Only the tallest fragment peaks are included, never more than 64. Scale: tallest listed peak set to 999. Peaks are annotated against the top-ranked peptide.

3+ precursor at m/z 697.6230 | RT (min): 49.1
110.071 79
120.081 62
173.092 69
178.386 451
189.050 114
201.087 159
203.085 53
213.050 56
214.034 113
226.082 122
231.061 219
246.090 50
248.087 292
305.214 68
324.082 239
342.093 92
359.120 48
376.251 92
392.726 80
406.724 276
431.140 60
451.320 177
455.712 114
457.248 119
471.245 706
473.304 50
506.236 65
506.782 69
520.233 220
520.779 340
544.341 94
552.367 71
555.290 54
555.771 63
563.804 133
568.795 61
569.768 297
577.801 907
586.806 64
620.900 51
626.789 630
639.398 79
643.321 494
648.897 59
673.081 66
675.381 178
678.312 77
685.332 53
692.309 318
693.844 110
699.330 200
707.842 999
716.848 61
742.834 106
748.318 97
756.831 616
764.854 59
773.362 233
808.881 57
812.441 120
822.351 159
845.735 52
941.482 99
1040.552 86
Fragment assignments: y2 at 248.09, b1 at 376.25, b4 at 773.36, b5^2 at 455.71, b6^2 at 520.23, b7^2 at 569.77, b8^2 at 626.79, b9^2 at 692.31, b10^2 at 756.83, b11^2 at 822.35, y2-NH3 at 231.06, y3-H2O at 359.12, y4-NH3 at 431.14, b3-H3PO4 at 544.34, b4-H3PO4 at 675.38, b5-H3PO4 at 812.44, b5-H3PO4^2 at 406.72, b6-H3PO4 at 941.48, b6-H3PO4^2 at 471.25, b7-H3PO4 at 1040.55, b7-H3PO4^2 at 520.78, b8-H3PO4^2 at 577.80, b9-H3PO4^2 at 643.32, b10-H3PO4^2 at 707.84, b10-NH3^2 at 748.32, b12-H3PO4^2 at 808.88, internal AE-CO at 173.09, internal AE at 201.09, internal MA at 203.09, internal NM at 246.09, Imm-H at 110.07, cleaved tag at 305.21
Rank 1: [TMTpro]-AVS[Phospho]MHEVNMEMAEND - high
Modified residues: a TMTpro tag on the N-terminus and phosphorylation on S3
Formula: C75[13C]7H133N20[15N]2O33PS3
Backbone bonds with an ion: 10 of 14
Precursor neutral mass: 2089.847 Da

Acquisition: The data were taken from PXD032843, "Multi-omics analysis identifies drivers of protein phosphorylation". The sample was obtained from Mus musculus. Urea lysis, reduction/alkylation, Lys-C/trypsin digestion, TMT16plex (heart, kidney) or TMT11plex (liver) labelling with pooled reference channel, Fe-NTA phosphopeptide enrichment; nanoLC on Orbitrap Eclipse/Lumos, SPS-MS3, FAIMS. Protease used: trypsin. Precursor fragmentation: HCD.